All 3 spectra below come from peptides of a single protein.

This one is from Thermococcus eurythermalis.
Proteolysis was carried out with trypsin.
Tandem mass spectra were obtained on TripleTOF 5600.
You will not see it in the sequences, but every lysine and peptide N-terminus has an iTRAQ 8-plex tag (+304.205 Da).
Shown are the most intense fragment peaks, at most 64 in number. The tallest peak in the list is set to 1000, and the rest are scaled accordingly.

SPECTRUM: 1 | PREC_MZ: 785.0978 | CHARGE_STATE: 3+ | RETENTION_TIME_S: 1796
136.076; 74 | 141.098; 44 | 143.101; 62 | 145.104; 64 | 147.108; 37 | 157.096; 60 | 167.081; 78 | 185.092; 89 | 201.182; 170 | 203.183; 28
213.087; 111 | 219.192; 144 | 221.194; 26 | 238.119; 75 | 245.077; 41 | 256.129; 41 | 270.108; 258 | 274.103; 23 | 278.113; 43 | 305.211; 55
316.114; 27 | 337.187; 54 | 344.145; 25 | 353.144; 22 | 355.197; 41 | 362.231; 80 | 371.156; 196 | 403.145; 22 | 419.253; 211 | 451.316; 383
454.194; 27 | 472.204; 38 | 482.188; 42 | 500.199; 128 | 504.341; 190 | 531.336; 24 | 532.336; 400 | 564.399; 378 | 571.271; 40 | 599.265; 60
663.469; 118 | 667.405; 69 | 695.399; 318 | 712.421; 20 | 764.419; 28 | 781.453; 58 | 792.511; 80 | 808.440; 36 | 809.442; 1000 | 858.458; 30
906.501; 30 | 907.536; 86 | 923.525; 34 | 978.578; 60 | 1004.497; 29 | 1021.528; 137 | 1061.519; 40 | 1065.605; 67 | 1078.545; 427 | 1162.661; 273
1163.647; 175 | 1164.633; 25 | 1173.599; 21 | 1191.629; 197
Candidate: GGIYNPDGLPSADEVLK
Match confidence: secure
Also possible: none in contention
Labelled peaks: 136.076 -> Y immonium | 157.096 -> int PS-CO | 167.081 -> int PS-H2O | 185.092 -> int PS | 213.087 -> int PD | 238.119 -> int PSA-H2O | 245.077 -> int DE | 256.129 -> int PSA | 270.108 -> int PDG | 274.103 -> int SAD | 278.113 -> int YN | 305.211 -> cleaved tag | 316.114 -> int ADE | 344.145 -> int DEV | 355.197 -> int GLPS | 362.231 -> b1 | 371.156 -> int PSAD | 403.145 -> int SADE | 419.253 -> b2 | 451.316 -> y1 | 500.199 -> int PSADE | 504.341 -> a3 | 532.336 -> b3 | 564.399 -> y2 | 599.265 -> int PSADEV | 663.469 -> y3 | 667.405 -> a4 | 695.399 -> b4 | 764.419 -> y12-NH3++ | 781.453 -> a5 | 792.511 -> y4 | 809.442 -> b5 | 906.501 -> b6 | 907.536 -> y5 | 978.578 -> y6 | 1004.497 -> b7-NH3 | 1021.528 -> b7 | 1061.519 -> b8-NH3 | 1065.605 -> y7 | 1078.545 -> b8 | 1162.661 -> y8 | 1173.599 -> b9-H2O | 1191.629 -> b9

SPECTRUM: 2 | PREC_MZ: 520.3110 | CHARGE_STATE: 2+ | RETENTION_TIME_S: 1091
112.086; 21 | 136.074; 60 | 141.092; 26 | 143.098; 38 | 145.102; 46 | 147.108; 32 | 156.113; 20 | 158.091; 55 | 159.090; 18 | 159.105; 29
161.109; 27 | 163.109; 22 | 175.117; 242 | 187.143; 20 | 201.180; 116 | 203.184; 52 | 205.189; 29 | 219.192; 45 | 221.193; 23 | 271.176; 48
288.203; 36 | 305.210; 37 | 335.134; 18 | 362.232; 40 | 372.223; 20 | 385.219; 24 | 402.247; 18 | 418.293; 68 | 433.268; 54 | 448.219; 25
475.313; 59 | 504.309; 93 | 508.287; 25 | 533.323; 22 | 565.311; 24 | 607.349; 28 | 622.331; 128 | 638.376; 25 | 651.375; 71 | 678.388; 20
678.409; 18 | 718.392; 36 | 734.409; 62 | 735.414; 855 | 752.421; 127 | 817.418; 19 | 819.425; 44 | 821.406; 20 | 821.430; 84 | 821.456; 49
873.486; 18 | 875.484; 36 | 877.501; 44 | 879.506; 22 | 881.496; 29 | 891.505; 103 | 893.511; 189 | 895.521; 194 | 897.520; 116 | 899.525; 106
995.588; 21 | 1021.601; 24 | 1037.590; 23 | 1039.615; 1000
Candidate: GAAFTIR
Match confidence: secure
Also possible: none in contention
Labelled peaks: 112.086 -> R-NH3 immonium | 158.091 -> y1-NH3 | 175.117 -> y1 | 271.176 -> y2-NH3 | 288.203 -> y2 | 305.210 -> cleaved tag | 362.232 -> b1 | 372.223 -> y3-NH3 | 433.268 -> b2 | 504.309 -> b3 | 607.349 -> y5 | 651.375 -> b4 | 678.388 -> y6 | 734.409 -> b5-H2O | 752.421 -> b5 | 1039.615 -> precursor

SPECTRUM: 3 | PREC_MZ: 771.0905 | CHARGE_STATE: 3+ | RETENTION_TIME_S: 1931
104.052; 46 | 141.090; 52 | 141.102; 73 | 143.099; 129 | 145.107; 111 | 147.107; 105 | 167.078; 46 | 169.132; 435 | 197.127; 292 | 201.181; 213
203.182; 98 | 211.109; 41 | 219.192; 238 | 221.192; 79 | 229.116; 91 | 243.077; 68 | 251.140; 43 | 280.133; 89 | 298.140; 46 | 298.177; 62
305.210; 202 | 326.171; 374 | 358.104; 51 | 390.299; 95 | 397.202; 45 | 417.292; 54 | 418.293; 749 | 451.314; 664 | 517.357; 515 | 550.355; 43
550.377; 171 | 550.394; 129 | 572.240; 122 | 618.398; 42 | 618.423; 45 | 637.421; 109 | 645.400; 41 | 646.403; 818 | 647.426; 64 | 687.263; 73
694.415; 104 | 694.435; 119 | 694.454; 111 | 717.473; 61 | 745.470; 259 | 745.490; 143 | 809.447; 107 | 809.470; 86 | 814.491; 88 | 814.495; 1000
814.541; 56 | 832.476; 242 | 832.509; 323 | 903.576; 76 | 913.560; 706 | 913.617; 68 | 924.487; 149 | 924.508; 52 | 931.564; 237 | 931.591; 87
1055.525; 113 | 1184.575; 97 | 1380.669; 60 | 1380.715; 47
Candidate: IVEVSVPVEMDDGSVK
Match confidence: secure
Also possible: none in contention
Labelled peaks: 104.052 -> M immonium | 169.132 -> int VP-CO | 197.127 -> int VP | 229.116 -> int VE | 305.210 -> cleaved tag | 326.171 -> int PVE | 390.299 -> a1 | 418.293 -> b1 | 451.314 -> y1 | 517.357 -> b2 | 550.394 -> y2 | 618.423 -> a3 | 637.421 -> y3 | 646.403 -> b3 | 687.263 -> int PVEMDD | 694.435 -> y4 | 717.473 -> a4 | 745.470 -> b4 | 809.470 -> y5 | 814.495 -> b5-H2O | 832.509 -> b5 | 903.576 -> a6 | 913.560 -> b6-H2O | 924.487 -> y6 | 931.564 -> b6 | 1055.525 -> y7 | 1184.575 -> y8 | 1380.715 -> y10

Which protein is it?
Glutamate dehydrogenase (TEU_05665, A0A097QTR2).

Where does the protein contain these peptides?
IVEVSVPVEMDDGSVK (37-52), GAAFTIR (194-200), GGIYNPDGLPSADEVLK (248-264).

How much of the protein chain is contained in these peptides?
40 of 421 residues; coverage 10%.